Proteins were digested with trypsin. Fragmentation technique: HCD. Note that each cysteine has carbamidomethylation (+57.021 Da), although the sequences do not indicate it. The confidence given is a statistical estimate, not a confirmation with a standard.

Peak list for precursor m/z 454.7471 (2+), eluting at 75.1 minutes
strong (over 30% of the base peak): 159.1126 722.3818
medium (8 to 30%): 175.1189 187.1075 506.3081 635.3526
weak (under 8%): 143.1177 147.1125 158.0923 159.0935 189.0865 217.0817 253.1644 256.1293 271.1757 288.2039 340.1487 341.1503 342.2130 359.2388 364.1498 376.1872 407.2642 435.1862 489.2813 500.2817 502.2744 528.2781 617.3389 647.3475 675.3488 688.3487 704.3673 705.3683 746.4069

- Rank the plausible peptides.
  SVSEFALR
Reliability: firm, 99%

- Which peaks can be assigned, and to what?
  y(6)+ 722.3818
a(2)+ 159.1126
y(4)+ 506.3081
b(2)+ 187.1075
y(1)+ 175.1189
y(5)+ 635.3526
SE internal 217.0817
SEF internal 364.1498
SE-CO internal 189.0865
y(3)+ 359.2388
y(2)-NH3+ 271.1757
SEFA internal 435.1862
y(4)-NH3+ 489.2813
y(6)-H2O+ 704.3673
y(3)-NH3+ 342.2130
y(1)-NH3+ 158.0923
y(5)-H2O+ 617.3389
b(3)-H2O+ 256.1293
y(2)+ 288.2039

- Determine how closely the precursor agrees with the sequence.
  The m/z should be 454.7454 in theory, so the error is +3.6 ppm.

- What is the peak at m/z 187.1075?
  The ion b(2)+ gives the peak at m/z 187.1075; it corresponds to the first 2 residues (SV), charge 1+.

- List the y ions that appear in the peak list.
  y1, y2, y3, y4, y5 and y6.

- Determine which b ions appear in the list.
  b2.